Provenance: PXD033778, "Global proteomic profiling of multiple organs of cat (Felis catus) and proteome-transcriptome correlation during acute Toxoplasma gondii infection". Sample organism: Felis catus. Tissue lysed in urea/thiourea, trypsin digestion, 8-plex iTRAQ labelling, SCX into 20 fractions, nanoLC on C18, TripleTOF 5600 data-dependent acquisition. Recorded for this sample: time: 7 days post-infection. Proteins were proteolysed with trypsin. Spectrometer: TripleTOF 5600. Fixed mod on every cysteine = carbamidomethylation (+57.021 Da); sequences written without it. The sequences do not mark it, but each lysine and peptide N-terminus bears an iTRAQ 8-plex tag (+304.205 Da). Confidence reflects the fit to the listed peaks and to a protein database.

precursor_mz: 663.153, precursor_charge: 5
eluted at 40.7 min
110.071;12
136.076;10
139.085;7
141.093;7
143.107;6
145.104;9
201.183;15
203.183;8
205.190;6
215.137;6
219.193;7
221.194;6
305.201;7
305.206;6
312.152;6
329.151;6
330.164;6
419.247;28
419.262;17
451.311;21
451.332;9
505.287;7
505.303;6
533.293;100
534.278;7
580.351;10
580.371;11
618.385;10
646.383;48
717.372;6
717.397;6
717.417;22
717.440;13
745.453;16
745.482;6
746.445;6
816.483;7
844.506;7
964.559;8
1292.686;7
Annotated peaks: {"b2": 533.293, "b3": 646.383, "y3": 717.417, "y1": 451.311, "b1": 419.262, "b4": 745.453, "H immonium": 110.071, "y2": 580.351, "a3": 618.385, "y4": 816.483, "y8": 1292.686, "b5": 844.506, "DTI internal": 330.164, "a2": 505.303, "TI internal": 215.137, "DTI-H2O internal": 312.152}
Rank 1: NNLVVDNEEGSLFANVDTIFVHEK 90%
Molecular formula: C133[13C]14H231N37[15N]2O47
Monoisotopic mass: 3310.7295 Da
Intensity explained: 59%
Backbone bonds with an ion: 10 of 23
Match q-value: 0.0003
Species: Felis catus
Precursor neutral mass: 3310.729 Da
Order not fixed by the main ion series: D6-V16, D17-F20